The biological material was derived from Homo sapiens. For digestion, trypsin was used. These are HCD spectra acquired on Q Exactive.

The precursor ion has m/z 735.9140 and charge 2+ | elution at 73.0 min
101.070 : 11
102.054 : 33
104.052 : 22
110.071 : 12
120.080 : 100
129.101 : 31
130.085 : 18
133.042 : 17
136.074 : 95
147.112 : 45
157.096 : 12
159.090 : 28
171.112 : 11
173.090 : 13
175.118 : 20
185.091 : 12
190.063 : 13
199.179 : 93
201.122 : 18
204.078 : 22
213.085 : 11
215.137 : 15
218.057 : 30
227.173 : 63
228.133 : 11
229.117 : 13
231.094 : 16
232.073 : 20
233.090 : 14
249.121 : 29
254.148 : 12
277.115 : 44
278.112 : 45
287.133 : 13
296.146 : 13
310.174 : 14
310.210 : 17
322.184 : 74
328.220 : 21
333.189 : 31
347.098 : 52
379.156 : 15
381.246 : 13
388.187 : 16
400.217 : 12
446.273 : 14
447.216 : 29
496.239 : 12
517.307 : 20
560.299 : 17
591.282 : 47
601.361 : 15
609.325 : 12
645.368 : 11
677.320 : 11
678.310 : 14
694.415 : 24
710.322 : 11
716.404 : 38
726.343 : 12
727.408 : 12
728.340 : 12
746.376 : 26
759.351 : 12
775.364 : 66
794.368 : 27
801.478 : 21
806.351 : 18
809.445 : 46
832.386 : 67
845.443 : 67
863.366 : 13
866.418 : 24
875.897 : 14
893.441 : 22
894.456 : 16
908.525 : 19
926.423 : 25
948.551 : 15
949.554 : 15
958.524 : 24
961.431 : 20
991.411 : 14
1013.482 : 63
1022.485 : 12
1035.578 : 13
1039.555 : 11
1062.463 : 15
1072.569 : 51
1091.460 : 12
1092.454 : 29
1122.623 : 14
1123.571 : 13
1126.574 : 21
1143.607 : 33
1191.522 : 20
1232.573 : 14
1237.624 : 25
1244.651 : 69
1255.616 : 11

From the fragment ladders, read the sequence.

The precursor, m/z 735.9140 with charge state 2+, has neutral mass 1469.813 Da.

The y-ion series, read from the C-terminus, with a start of 19.018 (water plus a proton):
y1 147.112: +128.094 = K
y2 333.189: +186.077 = W
y3 446.273: +113.084 = L/I
y4 517.307: +71.034 = A
y5 645.368: +128.061 = Q
y6 716.404: +71.036 = A
y7 845.443: +129.039 = E
y8 958.524: +113.081 = L/I
y9 1072.569: +114.045 = N
y10 1143.607: +71.038 = A
y11 1244.651: +101.044 = T
The gap from the last y ion to the whole peptide (MH+) is 226.17, which corresponds to tentatively L/I + L/I

b ladder, read from the N-terminal end, beginning with a proton (1.007):
b2 227.173: +226.166 = tentatively L/I + L/I
b3 328.220: +101.047 = T

That gives <gap 226.166>TANLEAQALWK; these steps do not settle the rest. Mass does not tell L from I, so L stands for either.

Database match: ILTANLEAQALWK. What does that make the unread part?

IL accounts for the 226.166 gap (calc. 226.168).
Total: 1469.824 Da calculated, 1469.813 Da from the precursor.

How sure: confident, 99%
Ions assigned:
101.070: imm(Q)
102.054: imm(E)
129.101: y1-18
130.085: y1-17
147.112: y1
159.090: imm(W)
199.179: a2
227.173: b2
287.133: TAN internal
310.210: b3-18
328.220: b3
333.189: y2
381.246: b4-18
400.217: LTAN internal
446.273: y3
517.307: y4
645.368: y5
716.404: y6
845.443: y7
958.524: y8
1072.569: y9
1126.574: y10-17
1143.607: y10
1244.651: y11